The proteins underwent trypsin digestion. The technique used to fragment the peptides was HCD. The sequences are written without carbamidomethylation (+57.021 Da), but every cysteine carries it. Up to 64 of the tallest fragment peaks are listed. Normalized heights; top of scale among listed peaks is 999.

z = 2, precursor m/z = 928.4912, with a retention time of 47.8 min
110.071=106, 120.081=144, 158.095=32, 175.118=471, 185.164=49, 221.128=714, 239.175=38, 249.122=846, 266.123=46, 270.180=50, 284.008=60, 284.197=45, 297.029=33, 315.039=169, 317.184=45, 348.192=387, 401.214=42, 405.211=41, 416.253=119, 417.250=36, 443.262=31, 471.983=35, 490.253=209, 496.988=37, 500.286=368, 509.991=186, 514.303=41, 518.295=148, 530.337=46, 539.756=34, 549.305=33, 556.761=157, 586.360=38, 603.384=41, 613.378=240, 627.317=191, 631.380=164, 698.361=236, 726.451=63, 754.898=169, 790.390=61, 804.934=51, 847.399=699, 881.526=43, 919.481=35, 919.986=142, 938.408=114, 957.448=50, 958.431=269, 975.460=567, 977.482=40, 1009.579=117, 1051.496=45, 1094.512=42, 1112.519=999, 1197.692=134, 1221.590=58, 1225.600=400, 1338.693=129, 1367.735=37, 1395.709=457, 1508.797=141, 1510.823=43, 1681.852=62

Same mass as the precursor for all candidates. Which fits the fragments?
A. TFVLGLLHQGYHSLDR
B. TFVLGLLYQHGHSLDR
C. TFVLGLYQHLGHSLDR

Candidate A, TFVLGLLHQGYHSLDR. In terms of matched b and y ions, the counts are 21 for A, 16 for B and 14 for C.

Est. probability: 0.99
Fragment assignments:
110.071,imm H
120.081,imm F
158.095,y1-17
175.118,y1
221.128,a2
249.122,b2
266.123,internal HQ
270.180,internal VLG
284.197,internal LGL
348.192,b3
417.250,internal FVLG
443.262,b4-18
490.253,y4
500.286,b5-18
518.295,b5
556.761,y9^2
603.384,a6
613.378,b6-18
627.317,y5
631.380,b6
698.361,y12^2
726.451,b7-18
754.898,y13^2
790.390,y6
847.399,y7
881.526,b8
919.481,p-18^2
919.986,p-17^2
957.448,y8-18
958.431,y8-17
975.460,y8
1009.579,b9
1094.512,y9-18
1112.519,y9
1225.600,y10
1338.693,y11
1395.709,y12
1508.797,y13
1681.852,b15